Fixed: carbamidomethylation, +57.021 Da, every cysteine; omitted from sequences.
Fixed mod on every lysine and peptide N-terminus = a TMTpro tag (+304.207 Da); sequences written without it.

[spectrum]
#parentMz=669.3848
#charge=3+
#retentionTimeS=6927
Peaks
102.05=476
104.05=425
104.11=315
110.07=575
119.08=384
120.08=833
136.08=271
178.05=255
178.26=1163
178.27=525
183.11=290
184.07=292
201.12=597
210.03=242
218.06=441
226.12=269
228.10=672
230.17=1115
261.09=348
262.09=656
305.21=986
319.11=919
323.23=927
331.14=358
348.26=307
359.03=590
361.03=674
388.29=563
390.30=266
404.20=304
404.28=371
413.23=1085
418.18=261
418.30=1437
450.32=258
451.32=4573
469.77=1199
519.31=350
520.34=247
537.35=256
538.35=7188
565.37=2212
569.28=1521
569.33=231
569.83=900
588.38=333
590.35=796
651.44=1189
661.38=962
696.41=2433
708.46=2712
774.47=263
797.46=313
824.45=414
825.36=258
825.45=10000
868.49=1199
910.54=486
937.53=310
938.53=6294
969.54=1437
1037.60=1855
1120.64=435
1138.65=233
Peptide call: LFMELVTCGLSK 99%
Elemental formula: C78[13C]14H154N16[15N]4O24S2; Error: +4.4 ppm; Matched intensity: 73%; Bond coverage: 11 of 11; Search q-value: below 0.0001; Species: Mus musculus; Measured neutral mass: 2005.133 Da
Fragment assignments:
ion	m/z
Imm-E	102.05
Imm-M	104.05
Imm-F	120.08
int. VT-H2O	183.11
int. VT	201.12
int. CG	218.06
int. ME	261.09
int. TC	262.09
whole tag	305.21
int. TCG	319.11
int. CGL	331.14
a1	390.30
int. VTCG	418.18
b1	418.30
y1	451.32
y2-H2O	520.34
y2	538.35
b2	565.37
y3	651.44
b3	696.41
y4	708.46
a4	797.46
b4	825.45
y5	868.49
a5	910.54
b5	938.53
y6	969.54
b6	1037.60
b7-H2O	1120.64
b7	1138.65

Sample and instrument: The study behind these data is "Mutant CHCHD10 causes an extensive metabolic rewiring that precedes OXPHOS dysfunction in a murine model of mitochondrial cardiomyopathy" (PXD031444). Organism(s): Mus musculus. Sample details: material: heart. Cleavage enzyme: trypsin. For these measurements the instrument was Orbitrap Fusion Lumos and fragmentation was done by HCD.